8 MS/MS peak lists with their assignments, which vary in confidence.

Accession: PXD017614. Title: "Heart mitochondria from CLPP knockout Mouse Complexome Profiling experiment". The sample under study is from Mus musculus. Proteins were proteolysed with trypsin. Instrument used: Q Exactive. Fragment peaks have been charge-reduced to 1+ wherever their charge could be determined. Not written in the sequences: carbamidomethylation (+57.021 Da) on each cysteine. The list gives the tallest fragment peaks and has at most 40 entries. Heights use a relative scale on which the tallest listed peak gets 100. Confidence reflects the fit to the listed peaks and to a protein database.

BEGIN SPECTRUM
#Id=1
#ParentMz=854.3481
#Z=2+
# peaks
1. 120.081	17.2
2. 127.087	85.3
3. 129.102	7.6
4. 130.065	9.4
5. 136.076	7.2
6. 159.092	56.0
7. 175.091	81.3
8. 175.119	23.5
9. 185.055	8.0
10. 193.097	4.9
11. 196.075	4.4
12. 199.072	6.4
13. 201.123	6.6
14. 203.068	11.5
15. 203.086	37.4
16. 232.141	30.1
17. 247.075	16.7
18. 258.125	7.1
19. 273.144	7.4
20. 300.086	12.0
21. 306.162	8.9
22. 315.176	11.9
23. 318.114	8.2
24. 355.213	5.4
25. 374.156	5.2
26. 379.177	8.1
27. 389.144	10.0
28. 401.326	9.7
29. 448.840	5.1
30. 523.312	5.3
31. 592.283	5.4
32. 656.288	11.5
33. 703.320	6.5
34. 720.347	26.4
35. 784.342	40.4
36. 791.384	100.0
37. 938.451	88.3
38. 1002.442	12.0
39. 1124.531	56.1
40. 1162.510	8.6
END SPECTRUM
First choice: AMDSDWFAQNYM(ox)GR (very high, 99%)
Theoretical neutral mass: 1706.6817 Da; Precursor mass error: -0.0 ppm; Matched intensity: 72%; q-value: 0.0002; Protein's organism: Mus musculus; Measured neutral mass: 1706.682 Da
Peaks accounted for:
120.08	Imm-F
136.08	Imm-Y
159.09	Imm-W
175.09	a2
175.12	y1
203.09	b2
232.14	y2
315.18	y3-64
318.11	b3
379.18	y3
389.14	internal SDW
592.28	y5-64
656.29	y5
720.35	y6-64
784.34	y6
791.38	y7-64
938.45	y8-64
1002.44	y8
1124.53	y9-64

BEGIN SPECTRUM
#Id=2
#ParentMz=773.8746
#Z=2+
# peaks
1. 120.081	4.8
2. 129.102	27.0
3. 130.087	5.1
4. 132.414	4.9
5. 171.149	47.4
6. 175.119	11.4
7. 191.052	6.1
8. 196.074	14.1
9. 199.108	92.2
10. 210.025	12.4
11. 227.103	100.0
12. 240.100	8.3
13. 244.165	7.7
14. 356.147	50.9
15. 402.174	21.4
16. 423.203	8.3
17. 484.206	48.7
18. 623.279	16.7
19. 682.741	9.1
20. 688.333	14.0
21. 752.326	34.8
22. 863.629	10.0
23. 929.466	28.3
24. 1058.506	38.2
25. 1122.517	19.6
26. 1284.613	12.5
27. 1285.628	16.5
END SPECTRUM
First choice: VVPEEQLEAETM(ox)R (high, 90%)
Theoretical neutral mass: 1545.7345 Da; Precursor mass error: +0.1 ppm; Matched intensity: 47%; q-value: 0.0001; Protein's organism: Mus musculus; Measured neutral mass: 1545.735 Da
Peaks accounted for:
171.15	a2
175.12	y1
356.15	internal PEE
423.20	y3
484.21	internal PEEQ
623.28	y5
752.33	y6
929.47	y8-64
1058.51	y9-64
1122.52	y9
1284.61	y11-64

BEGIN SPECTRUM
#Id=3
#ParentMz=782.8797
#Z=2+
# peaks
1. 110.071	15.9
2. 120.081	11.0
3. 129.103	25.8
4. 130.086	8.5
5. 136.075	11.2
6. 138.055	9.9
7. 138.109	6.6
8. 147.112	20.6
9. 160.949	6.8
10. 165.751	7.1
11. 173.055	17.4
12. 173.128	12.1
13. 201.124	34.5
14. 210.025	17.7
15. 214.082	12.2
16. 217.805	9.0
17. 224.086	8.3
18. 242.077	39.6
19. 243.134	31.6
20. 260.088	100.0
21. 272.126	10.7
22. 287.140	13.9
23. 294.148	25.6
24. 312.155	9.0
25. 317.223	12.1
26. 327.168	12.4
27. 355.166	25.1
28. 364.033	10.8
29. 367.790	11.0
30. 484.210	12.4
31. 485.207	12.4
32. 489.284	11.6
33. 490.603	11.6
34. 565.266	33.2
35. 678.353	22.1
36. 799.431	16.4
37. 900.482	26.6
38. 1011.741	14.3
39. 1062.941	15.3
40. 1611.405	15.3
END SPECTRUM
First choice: DGSLEVTGQLGDVM(ox)K (high, 90%)
Theoretical neutral mass: 1563.7450 Da; Precursor mass error: -0.1 ppm; Matched intensity: 58%; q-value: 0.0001; Protein's organism: Mus musculus; Measured neutral mass: 1563.745 Da
Peaks accounted for:
129.10	y1-18
130.09	y1-17
147.11	y1
173.06	b2
173.13	internal SL-28
201.12	internal SL
242.08	b3-18
243.13	internal LE
260.09	b3
272.13	internal GDV
294.15	y2
565.27	y5
678.35	y6
799.43	y8-64
900.48	y9-64

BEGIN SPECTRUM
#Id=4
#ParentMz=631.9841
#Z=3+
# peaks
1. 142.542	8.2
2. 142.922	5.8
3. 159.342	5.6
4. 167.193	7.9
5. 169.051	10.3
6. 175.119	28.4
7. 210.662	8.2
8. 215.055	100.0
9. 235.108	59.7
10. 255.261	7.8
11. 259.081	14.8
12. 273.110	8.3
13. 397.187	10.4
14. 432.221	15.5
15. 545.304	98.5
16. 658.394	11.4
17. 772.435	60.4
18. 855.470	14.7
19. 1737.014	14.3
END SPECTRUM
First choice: DFKVDQEIM(ox)NIIQER (high, 90%)
Theoretical neutral mass: 1892.9302 Da; Precursor mass error: +0.1 ppm; Matched intensity: 59%; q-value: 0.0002; Protein's organism: Mus musculus; Measured neutral mass: 1892.930 Da
Peaks accounted for:
175.12	y1
235.11	a2
432.22	y3
545.30	y4
658.39	y5
772.44	y6
855.47	y7-64

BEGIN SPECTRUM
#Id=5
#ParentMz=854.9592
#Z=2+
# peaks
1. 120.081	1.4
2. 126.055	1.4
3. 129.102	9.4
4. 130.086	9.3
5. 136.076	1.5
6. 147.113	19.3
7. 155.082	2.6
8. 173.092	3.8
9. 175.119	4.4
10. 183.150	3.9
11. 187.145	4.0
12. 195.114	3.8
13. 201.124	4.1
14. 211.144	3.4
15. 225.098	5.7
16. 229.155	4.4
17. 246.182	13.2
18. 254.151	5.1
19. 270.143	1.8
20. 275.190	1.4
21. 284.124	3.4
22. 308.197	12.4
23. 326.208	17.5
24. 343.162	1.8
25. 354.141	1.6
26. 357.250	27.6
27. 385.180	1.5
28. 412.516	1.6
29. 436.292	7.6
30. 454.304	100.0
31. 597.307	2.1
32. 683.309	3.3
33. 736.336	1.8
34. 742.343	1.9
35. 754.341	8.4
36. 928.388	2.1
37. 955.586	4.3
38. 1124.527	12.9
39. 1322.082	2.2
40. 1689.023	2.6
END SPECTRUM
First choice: ATVESHESSLTLPPIK (high, 90%)
Theoretical neutral mass: 1707.9043 Da; Precursor mass error: -0.3 ppm; Matched intensity: 77%; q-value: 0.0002; Protein's organism: Mus musculus; Measured neutral mass: 1707.904 Da
Peaks accounted for:
129.10	y1-18
130.09	y1-17
147.11	y1
155.08	b2-18
173.09	b2
183.15	internal LP-28
195.11	internal PP
201.12	internal TV
211.14	internal LP
225.10	internal SH
254.15	b3-18
308.20	internal LPP
354.14	internal ESH
357.25	y3
436.29	y4-18
454.30	y4
754.34	b7
955.59	y9
1124.53	b11-18

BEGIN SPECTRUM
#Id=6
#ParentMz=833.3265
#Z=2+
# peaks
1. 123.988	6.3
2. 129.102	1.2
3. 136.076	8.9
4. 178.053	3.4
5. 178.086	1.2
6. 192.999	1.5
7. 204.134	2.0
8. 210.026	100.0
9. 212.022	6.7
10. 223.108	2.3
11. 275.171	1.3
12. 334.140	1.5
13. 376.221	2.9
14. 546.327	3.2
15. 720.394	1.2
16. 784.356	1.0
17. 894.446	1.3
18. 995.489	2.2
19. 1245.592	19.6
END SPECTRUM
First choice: EQEAAPCDCDGGTQK (low, 60%)
Measured neutral mass: 1664.638 Da
Peaks accounted for:
129.10	y1-18
275.17	y2
376.22	y3

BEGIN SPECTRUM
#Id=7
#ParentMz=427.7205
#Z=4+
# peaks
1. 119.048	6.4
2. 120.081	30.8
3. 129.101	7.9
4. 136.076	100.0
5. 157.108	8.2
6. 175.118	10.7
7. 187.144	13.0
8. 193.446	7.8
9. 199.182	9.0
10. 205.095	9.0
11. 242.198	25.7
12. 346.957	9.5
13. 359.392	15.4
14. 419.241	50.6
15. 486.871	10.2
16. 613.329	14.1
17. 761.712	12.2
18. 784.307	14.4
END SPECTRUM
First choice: RILTDYGFEGHPFR (low, 60%)
Measured neutral mass: 1706.853 Da
Peaks accounted for:
120.08	Imm-F
136.08	Imm-Y
157.11	y1-18
175.12	y1
205.10	internal GF
242.20	a2
419.24	y3
613.33	y5

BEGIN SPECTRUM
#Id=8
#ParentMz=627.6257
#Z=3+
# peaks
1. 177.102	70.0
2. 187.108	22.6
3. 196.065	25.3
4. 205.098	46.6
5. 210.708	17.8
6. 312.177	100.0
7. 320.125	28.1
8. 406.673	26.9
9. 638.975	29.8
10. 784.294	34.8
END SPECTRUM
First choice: GFDVASVMSVTLSCDHR (low, 60%)
Measured neutral mass: 1879.855 Da
Peaks accounted for:
177.10	a2
187.11	internal SV
205.10	b2
312.18	y2
320.13	b3